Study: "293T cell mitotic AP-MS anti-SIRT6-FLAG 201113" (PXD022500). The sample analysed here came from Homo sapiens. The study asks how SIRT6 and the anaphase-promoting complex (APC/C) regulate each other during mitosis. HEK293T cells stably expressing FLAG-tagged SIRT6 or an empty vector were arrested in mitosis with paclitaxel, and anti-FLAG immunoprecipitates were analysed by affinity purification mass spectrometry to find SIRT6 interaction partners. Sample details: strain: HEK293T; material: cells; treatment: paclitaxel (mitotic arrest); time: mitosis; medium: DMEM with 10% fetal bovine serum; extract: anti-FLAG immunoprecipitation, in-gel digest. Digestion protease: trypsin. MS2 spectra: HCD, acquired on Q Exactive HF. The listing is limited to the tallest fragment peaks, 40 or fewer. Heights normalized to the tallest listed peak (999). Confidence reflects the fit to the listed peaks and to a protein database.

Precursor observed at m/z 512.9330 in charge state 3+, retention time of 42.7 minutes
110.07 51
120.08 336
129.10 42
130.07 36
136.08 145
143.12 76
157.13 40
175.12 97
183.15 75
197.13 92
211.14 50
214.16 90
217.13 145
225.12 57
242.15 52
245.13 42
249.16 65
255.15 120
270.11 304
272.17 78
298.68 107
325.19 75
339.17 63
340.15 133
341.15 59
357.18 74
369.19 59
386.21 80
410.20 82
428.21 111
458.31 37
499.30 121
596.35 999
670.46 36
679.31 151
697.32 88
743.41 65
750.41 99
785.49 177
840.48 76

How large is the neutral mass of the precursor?
(m/z − 1.00728) × 3 = 1535.777 Da.

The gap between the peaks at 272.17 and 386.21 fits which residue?
The step is 114.04; asparagine (N) has residue mass 114.04 and matches it.

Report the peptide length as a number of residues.
The peptide is 14 residues long.

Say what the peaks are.
120.08 = F immonium; 175.12 = y1; 183.15 = int. PL-CO; 211.14 = int. PL; 214.16 = a2; 217.13 = int. PF-CO; 225.12 = b2-NH3; 242.15 = b2; 245.13 = int. PF; 255.15 = y2-NH3; 270.11 = int. PGD; 272.17 = y2; 298.68 = y5^2; 325.19 = int. PLN; 339.17 = b3-H2O; 340.15 = b3-NH3; 341.15 = int. DAPG; 357.18 = b3; 369.19 = y3-NH3; 386.21 = y3; 410.20 = b4-H2O; 428.21 = b4; 499.30 = y4; 596.35 = y5; 679.31 = b7-H2O; 697.32 = b7; 743.41 = y6; 840.48 = y7

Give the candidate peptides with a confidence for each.
QIDAPGDPFPLNPR
Reliability: 99%
Not ruled out: none found

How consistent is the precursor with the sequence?
+2.6 ppm, based on a calculated m/z of 512.9317.

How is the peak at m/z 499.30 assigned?
m/z 499.30 represents y4, namely the last 4 residues (LNPR), charge 1+.

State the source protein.
Pre-rRNA-processing protein TSR1 homolog (TSR1, Q2NL82), residues 301 to 314.